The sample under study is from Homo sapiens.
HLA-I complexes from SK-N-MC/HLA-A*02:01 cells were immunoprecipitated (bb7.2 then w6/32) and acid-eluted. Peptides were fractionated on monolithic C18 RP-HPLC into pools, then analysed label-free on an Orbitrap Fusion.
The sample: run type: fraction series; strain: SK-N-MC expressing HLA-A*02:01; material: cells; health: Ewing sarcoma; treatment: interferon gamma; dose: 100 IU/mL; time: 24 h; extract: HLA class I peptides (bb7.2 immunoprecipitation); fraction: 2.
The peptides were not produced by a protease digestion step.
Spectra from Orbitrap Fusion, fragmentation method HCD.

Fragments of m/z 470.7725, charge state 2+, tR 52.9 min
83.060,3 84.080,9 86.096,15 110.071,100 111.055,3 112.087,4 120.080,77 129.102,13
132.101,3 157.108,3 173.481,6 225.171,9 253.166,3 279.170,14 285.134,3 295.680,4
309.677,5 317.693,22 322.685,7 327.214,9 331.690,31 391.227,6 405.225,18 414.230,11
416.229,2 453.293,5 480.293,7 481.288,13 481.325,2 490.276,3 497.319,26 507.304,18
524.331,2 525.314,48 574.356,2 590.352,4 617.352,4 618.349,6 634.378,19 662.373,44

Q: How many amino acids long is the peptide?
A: Residues: 8.

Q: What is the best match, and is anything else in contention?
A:
#1 RLGPTHFL | 99%

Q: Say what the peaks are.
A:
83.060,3[?] 84.080,9[?] 86.096,15[imm(L/I)] 110.071,100[imm(H)] 111.055,3[?] 112.087,4[imm(R-NH3)] 120.080,77[imm(F)] 129.102,13[?]
132.101,3[y(1)] 157.108,3[?] 173.481,6[?] 225.171,9[?] 253.166,3[b(2)-NH3] 279.170,14[y(2)] 285.134,3[int. HF] 295.680,4[?]
309.677,5[?] 317.693,22[?] 322.685,7[b(6)-H2O++] 327.214,9[b(3)] 331.690,31[b(6)++] 391.227,6[?] 405.225,18[b(7)++] 414.230,11[?]
416.229,2[y(3)] 453.293,5[?] 480.293,7[?] 481.288,13[?] 481.325,2[?] 490.276,3[?] 497.319,26[a(5)] 507.304,18[b(5)-H2O]
524.331,2[?] 525.314,48[b(5)] 574.356,2[?] 590.352,4[?] 617.352,4[?] 618.349,6[?] 634.378,19[a(6)] 662.373,44[b(6)]

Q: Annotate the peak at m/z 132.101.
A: Peak at m/z 132.101, assigned y(1): the last residue (L), charge 1+.

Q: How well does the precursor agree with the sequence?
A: The deviation from the calculated m/z of 470.7718 is +1.5 ppm.

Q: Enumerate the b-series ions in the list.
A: b3, b5, b6 and b7.

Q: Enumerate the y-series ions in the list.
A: y1, y2 and y3.